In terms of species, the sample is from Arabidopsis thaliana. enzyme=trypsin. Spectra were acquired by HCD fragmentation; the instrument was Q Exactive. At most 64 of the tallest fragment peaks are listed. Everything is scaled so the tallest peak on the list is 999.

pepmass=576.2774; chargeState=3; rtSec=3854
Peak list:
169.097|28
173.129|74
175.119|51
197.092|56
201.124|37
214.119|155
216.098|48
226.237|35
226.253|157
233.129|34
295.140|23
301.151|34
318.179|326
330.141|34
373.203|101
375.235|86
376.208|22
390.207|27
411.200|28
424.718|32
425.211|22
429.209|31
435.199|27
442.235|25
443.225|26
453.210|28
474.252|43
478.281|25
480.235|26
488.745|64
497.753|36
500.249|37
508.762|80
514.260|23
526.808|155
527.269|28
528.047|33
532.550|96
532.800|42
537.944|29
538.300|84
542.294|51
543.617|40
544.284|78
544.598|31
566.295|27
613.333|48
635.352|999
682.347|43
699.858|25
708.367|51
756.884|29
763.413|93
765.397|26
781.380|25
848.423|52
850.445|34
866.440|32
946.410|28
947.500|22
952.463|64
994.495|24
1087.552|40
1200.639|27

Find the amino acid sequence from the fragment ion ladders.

The precursor, m/z 576.2774 with charge state 3+, has neutral mass 1725.810 Da.

y ladder (C-terminus first), start = water + proton (19.018):
y1 175.119: +156.101 = R
y3 375.235: +200.116 = perhaps L/I + S, or T + V (order unknown)
y4 538.300: +163.065 = Y
y5 635.352: +97.052 = P
y6 763.413: +128.061 = Q
y7 850.445: +87.032 = S
y8 947.500: +97.055 = P
From the last y ion up to MH+: 779.32 = unidentified residues

b ladder (N-terminus first), start = proton (1.007):
b2 214.119: +213.112 = perhaps G + R, or N + V (order unknown)
b3 301.151: +87.032 = S
b4 429.209: +128.058 = Q
b5 542.294: +113.085 = L/I
b6 613.333: +71.039 = A

The complement of y 947.500 lies 166.99 from b 613.333: S(+79.97)

From these steps alone: <213.112>SQLAS(+79.97)PSQPY<200.116>R. Mass does not tell L from I, so L stands for either.

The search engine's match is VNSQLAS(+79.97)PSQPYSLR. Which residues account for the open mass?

- VN: calculated 213.111, observed 213.112
- SL: calculated 200.116, observed 200.116
Its calculated mass is 1725.809 Da, and the precursor gives 1725.810.

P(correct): 99%
Ions assigned: int. SL-CO (173.129), y1+ (175.119), b2-NH3+ (197.092), int. SL (201.124), b2+ (214.119), int. SQ (216.098), b3+ (301.151), y5++ (318.179), int. NSQ (330.141), y6-H2O++ (373.203), y3+ (375.235), b4-H2O+ (411.200), b4+ (429.209), int. NSQL (443.225), y8++ (474.252), y9-H3PO4++ (508.762), y4+ (538.300), b5+ (542.294), parent-H3PO4+++ (543.617), y10-H3PO4++ (544.284), b6+ (613.333), y5+ (635.352), b7-H3PO4+ (682.347), y13-H3PO4++ (708.367), y6+ (763.413), y14-H3PO4++ (765.397), y7+ (850.445), b9-H3PO4+ (866.440), b9-H2O+ (946.410), y8+ (947.500), b10-H3PO4+ (994.495), y10-H3PO4+ (1087.552), y11-H3PO4+ (1200.639)